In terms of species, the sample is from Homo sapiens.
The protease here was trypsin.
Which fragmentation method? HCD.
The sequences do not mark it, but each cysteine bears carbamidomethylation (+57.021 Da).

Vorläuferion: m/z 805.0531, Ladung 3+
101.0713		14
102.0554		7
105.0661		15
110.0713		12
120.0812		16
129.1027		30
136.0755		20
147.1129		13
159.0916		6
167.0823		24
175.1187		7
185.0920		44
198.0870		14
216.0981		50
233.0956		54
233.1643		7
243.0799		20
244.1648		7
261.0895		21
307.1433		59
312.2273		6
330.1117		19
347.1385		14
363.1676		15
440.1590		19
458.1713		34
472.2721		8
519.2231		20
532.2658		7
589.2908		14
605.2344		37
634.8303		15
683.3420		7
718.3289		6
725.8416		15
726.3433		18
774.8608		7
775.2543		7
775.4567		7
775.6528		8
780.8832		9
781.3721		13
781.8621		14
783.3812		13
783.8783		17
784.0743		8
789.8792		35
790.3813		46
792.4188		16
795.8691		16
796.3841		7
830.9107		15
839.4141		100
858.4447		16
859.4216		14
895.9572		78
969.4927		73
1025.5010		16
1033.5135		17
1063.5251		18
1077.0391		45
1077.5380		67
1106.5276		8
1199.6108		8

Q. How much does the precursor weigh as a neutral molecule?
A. From (m/z − 1.00728) × 3 we get 2412.137 Da.

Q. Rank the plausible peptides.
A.
1) EMSQFIVQCLNPYRKPDCK: confident

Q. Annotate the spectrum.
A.
101.0713 immonium Q
102.0554 a1
120.0812 immonium F
129.1027 y1-H2O
136.0755 immonium Y
147.1129 y1
198.0870 internal SQ-H2O
216.0981 internal SQ
233.0956 a2
243.0799 b2-H2O
261.0895 b2
307.1433 y2
330.1117 b3-H2O
347.1385 internal MSQ
363.1676 internal SQF
458.1713 b4-H2O
519.2231 y4
532.2658 y8++
589.2908 y9++
605.2344 b5-H2O
718.3289 b6-H2O
725.8416 y11++
726.3433 y11++ isotope
780.8832 y12-H2O++
781.3721 y12-NH3++
789.8792 y12++
790.3813 y12++ isotope
830.9107 y13-NH3++
839.4141 y13++
895.9572 y14++
969.4927 y15++
1033.5135 y16++
1063.5251 y8
1077.0391 y17++
1077.5380 y17++ isotope

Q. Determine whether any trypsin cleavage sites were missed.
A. 1: after R14.

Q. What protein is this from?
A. Histone-lysine N-methyltransferase SETD2 (SETD2, Q9BYW2), residues 2477 to 2495.

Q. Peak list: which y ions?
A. y1, y2, y4, y8, y9, y11, y12, y13, y14, y15, y16 and y17.

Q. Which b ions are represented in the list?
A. b2.